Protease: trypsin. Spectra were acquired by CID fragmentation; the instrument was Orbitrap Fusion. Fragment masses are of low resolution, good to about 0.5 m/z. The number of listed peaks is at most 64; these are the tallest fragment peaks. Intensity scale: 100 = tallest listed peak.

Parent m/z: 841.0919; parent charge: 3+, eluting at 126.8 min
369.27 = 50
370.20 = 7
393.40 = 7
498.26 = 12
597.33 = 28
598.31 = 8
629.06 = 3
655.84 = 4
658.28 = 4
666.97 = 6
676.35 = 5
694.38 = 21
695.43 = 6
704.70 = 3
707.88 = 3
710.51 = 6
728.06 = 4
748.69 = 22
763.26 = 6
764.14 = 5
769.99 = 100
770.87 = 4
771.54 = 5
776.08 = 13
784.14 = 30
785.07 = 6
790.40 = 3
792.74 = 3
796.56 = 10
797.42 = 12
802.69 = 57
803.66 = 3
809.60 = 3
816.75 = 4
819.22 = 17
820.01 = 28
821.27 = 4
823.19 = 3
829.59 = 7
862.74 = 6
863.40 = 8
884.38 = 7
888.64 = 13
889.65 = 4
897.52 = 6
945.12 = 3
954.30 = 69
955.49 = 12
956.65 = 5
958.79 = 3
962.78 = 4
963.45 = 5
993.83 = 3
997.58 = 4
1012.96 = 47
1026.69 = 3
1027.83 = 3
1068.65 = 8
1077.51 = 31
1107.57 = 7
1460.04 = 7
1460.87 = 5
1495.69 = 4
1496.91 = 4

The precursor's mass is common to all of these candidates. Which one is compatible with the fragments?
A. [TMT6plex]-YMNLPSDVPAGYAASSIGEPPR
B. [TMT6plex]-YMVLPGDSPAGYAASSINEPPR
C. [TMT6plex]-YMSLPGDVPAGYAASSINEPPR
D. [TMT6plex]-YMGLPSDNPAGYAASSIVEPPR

D - [TMT6plex]-YMGLPSDNPAGYAASSIVEPPR.

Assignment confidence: confident, 99%
Matched peaks: b17-H2O++ 954.30; y3+ 369.27; b18++ 1012.96; b19++ 1077.51; b13++ 784.14; y5+ 597.33; b12++ 748.69; b4+ 694.38; b14++ 819.22; y9+ 955.49; y7+ 797.42; y4+ 498.26; y5+ isotope 598.31; y3+ isotope 370.20; b8+ 1107.57; y8+ 884.38; b11++ 666.97; b16-H2O++ 897.52; y6+ 710.51; b4+ isotope 695.43; y9+ isotope 956.65; b4-H2O+ 676.35; b12+ 1495.69; y14++ 707.88; y10+ 1026.69